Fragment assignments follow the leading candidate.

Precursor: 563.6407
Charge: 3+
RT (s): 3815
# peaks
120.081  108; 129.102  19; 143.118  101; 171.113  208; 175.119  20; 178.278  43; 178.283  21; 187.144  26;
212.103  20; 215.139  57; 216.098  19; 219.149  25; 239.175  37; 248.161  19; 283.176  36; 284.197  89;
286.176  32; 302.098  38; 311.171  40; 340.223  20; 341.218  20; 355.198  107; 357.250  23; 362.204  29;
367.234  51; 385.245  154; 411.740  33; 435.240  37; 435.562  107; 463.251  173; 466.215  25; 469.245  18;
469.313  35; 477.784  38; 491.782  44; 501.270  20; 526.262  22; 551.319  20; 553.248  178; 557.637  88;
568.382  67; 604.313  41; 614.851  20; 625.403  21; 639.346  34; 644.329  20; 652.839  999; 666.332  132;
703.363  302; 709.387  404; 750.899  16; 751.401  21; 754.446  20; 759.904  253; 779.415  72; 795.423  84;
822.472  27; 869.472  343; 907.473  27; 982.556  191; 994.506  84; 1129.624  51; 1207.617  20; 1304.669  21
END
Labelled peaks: -
Leading candidate: not identified

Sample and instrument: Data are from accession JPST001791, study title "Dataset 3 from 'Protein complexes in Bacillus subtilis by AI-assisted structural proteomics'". Derived from Bacillus subtilis subsp. subtilis str. 168. Proteins were proteolysed with trypsin. Measurements were performed with Orbitrap Fusion Lumos as the instrument.